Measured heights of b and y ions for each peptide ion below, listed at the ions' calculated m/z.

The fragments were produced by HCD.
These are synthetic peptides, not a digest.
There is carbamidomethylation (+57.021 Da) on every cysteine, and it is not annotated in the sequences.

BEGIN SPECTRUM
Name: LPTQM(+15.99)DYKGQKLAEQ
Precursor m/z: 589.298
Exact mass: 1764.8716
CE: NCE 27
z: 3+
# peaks
826.901[999] (y14^2)
778.375[932] (y13^2)
532.790[899] (y9^2)
147.076[733] (y1)
810.409[566] (b14^2)
702.313[400] (b6)
773.415[333] (y7)
727.851[200] (y12^2)
211.144[166] (b2)
663.822[166] (y11^2)
653.827[100] (b11^2)
745.887[100] (b13^2)
276.119[67] (y2)
347.156[67] (y3)
451.259[67] (y8^2)
588.335[67] (y5)
710.369[67] (b12^2)
865.376[67] (b7)
590.304[33] (y10^2)
END SPECTRUM

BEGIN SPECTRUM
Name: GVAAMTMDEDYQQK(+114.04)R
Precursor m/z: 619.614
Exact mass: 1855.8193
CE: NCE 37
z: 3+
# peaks
157.097[999] (b2)
175.119[879] (y1)
836.437[739] (y5)
228.134[709] (b3)
1195.534[659] (y8)
951.464[500] (y6)
545.315[470] (y3)
673.374[370] (y4)
417.257[360] (y2)
1080.507[360] (y7)
1326.574[300] (y9)
1427.622[180] (y10)
299.171[110] (b4)
END SPECTRUM

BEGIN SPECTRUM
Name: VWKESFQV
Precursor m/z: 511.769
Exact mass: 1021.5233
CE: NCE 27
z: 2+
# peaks
737.383[999] (y6)
923.462[589] (y7)
286.155[340] (b2)
118.086[330] (y1)
777.393[270] (b6)
905.452[260] (b7)
453.229[210] (b7^2)
246.145[130] (y2)
630.325[70] (b5)
462.235[40] (y7^2)
END SPECTRUM

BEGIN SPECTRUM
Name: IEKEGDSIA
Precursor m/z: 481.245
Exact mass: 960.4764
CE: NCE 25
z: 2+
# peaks
759.352[999] (b7)
719.357[599] (y7)
848.400[420] (y8)
243.134[280] (b2)
436.722[200] (b8^2)
380.180[150] (b7^2)
872.436[150] (b8)
672.320[100] (b6)
203.139[80] (y2)
500.271[30] (b4)
290.171[20] (y3)
371.229[20] (b3)
591.262[20] (y6)
END SPECTRUM

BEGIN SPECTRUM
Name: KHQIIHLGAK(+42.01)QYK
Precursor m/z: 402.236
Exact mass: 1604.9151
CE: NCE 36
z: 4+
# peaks
147.113[999] (y1)
310.176[656] (y2)
736.399[283] (y6)
499.798[194] (b9^2)
438.235[179] (y3)
266.161[164] (b2)
507.304[149] (b4)
608.340[149] (y4)
620.388[149] (b5)
849.483[149] (y7)
757.447[119] (b6)
394.220[104] (b3)
493.775[89] (y8^2)
679.377[75] (y5)
133.584[30] (b2^2)
550.317[30] (y9^2)
998.589[30] (b9)
END SPECTRUM

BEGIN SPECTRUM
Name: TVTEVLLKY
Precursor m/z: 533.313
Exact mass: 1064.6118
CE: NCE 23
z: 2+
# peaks
865.503[999] (y7)
201.123[759] (b2)
182.081[290] (y1)
310.176[200] (y2)
442.776[160] (b8^2)
433.255[140] (y7^2)
756.450[130] (b7)
643.366[110] (b6)
536.344[100] (y4)
423.260[90] (y3)
635.413[90] (y5)
764.455[90] (y6)
302.171[70] (b3)
530.282[70] (b5)
431.214[50] (b4)
884.545[50] (b8)
482.789[10] (y8^2)
964.571[10] (y8)
END SPECTRUM

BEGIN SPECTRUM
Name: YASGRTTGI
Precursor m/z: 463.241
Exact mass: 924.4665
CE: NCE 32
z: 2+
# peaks
691.373[999] (y7)
762.410[480] (y8)
235.108[160] (b2)
604.341[100] (y6)
132.102[30] (y1)
189.123[30] (y2)
794.379[30] (b8)
547.320[10] (y5)
737.358[10] (b7)
END SPECTRUM

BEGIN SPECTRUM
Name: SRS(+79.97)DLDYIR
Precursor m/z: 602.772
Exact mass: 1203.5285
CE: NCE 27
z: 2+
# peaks
451.266[999] (y3)
754.277[619] (b6)
679.377[420] (y5)
175.119[410] (y1)
526.166[240] (b4)
794.404[230] (y6)
917.340[200] (b7)
1030.424[200] (b8)
566.293[180] (y4)
244.140[160] (b2)
961.403[160] (y7)
411.139[130] (b3)
639.250[110] (b5)
288.203[80] (y2)
559.255[40] (y8^2)
459.174[20] (b7^2)
END SPECTRUM

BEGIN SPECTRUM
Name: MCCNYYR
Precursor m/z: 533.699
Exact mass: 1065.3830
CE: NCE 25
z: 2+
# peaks
775.319[999] (y5)
468.179[619] (y6^2)
935.350[480] (y6)
292.078[350] (b2)
615.289[190] (y4)
175.119[100] (y1)
338.182[90] (y2)
501.246[80] (y3)
388.163[60] (y5^2)
452.109[60] (b3)
729.215[20] (b5)
566.152[10] (b4)
END SPECTRUM

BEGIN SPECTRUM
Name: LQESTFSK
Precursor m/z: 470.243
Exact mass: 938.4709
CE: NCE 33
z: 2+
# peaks
698.336[999] (y6)
234.145[539] (y2)
569.293[490] (y5)
381.213[420] (y3)
147.113[330] (y1)
242.150[330] (b2)
826.394[260] (y7)
482.261[200] (y4)
371.193[30] (b3)
END SPECTRUM